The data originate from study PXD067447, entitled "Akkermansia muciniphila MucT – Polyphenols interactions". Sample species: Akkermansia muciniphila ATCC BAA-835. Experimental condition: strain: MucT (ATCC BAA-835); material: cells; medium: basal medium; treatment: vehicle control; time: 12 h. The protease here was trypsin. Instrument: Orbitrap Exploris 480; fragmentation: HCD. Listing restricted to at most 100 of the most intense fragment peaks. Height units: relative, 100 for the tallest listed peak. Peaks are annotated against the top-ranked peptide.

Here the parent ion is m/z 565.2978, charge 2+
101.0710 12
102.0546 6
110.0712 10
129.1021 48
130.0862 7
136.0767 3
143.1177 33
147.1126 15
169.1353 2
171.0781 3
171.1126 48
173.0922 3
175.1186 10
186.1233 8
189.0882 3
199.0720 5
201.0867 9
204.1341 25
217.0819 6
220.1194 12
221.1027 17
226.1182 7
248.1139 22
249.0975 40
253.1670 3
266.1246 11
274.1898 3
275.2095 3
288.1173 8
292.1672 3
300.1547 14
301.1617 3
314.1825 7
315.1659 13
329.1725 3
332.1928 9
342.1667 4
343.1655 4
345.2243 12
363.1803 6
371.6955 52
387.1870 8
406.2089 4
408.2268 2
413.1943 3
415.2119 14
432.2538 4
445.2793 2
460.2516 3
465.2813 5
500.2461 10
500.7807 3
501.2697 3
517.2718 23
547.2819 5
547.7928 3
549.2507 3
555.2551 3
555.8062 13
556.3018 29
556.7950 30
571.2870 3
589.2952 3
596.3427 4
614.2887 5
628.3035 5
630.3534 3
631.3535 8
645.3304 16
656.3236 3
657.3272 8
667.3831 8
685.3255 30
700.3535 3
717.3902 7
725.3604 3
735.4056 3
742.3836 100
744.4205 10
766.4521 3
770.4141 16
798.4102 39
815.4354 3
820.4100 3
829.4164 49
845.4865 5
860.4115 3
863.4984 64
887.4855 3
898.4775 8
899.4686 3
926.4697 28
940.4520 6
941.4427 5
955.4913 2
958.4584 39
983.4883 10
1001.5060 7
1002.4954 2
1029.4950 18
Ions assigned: y1 = 147.1126, y2 = 204.1341, y3 = 332.1928, y4 = 445.2793, y6 = 630.3534, y8 = 860.4115, b4 = 500.2461, b5 = 614.2887, b6 = 685.3255, b6^2 = 343.1655, b7 = 798.4102, b8 = 926.4697, b9 = 983.4883, y1-18 = 129.1021, y1-17 = 130.0862, y2-18 = 186.1233, y3-18 = 314.1825, y3-17 = 315.1659, b2-17 = 253.1670, a6 = 657.3272, a7 = 770.4141, a8 = 898.4775, a9 = 955.4913, prec-18^2 = 556.3018, Imm-Q = 101.0710
Call: LRDDNALQGK, highly likely
Modifications: none
Molecular formula: C46H80N16O17
Calculated monoisotopic mass: 1128.5887 Da
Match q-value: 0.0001
From protein: Radical SAM domain protein (Amuc_0792, B2UQ91)
Residues: 302-311
Protein's organism: Akkermansia muciniphila